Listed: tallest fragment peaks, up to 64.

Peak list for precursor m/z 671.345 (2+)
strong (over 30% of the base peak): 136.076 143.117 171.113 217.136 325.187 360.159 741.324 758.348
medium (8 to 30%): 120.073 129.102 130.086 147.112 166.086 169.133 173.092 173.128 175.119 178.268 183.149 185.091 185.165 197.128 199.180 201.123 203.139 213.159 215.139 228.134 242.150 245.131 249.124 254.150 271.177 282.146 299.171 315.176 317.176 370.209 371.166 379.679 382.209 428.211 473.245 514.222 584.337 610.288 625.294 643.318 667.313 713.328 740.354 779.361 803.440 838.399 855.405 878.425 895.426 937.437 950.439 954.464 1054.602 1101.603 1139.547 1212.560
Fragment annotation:
mz,ion
203.139,y2
217.136,a2
242.150,y3-H2O
245.131,b2
299.171,internal QGI
325.187,internal PVQ
360.159,b3
370.209,y4-H2O
382.209,internal PVQG
473.245,b4
584.337,y6
741.324,b7-NH3
758.348,b7
855.405,b8
937.437,b9-NH3
954.464,b9
1139.547,b11
Rank 1: MIDIGNNPVQGIA (prob. 99%)
Monoisotopic mass: 1340.6758 Da; Share of listed intensity explained: 38%; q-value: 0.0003; Source protein: Cytochrome c oxidase subunit 4 (g.12191, A0A1B6GJI5); Protein positions: 155-167; Precursor neutral mass: 1340.675 Da; Cleavage: one end was not made by the enzyme; Order taken from the database: M1-I2, G5-N7, Q10-G11, I12-A13

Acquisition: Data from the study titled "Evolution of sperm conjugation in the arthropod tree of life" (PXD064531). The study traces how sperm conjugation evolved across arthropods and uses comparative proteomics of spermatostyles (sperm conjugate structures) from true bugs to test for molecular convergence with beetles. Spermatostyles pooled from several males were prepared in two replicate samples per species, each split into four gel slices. Recorded for this sample: organism: Cuerna striata; material: spermatostyles (pooled from several males); extract: SDS-PAGE gel slice, in-gel tryptic digest; fraction: gel slice 4. Protease used: trypsin. Measured on Orbitrap Fusion Lumos.